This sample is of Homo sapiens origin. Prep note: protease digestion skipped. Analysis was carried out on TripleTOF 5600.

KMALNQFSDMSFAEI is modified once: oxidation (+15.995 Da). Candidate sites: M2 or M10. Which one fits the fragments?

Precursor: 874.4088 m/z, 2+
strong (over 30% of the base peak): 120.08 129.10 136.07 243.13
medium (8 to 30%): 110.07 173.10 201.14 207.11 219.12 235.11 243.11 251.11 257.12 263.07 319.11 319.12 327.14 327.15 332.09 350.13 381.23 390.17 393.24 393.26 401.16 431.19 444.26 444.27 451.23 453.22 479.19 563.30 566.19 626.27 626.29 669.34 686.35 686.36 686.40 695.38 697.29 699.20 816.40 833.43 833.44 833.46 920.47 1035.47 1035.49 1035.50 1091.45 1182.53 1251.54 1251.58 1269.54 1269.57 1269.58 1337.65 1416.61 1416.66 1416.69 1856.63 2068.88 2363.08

Modification at M10 explains b4 at 444.26, b6 at 686.36 and b9 at 1035.50; modification at M2 does not. KMALNQFSDM(ox)SFAEI, modified at M10.

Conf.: 99%
Peaks accounted for:
120.08  immonium F
243.13  y2-H2O
444.26  b4
626.27  b11-H2O++
669.34  b6-NH3
686.36  b6
816.40  b7-NH3
833.44  b7
920.47  b8
1035.50  b9
1182.53  b10
1251.54  b11-H2O
1269.57  b11
1416.61  b12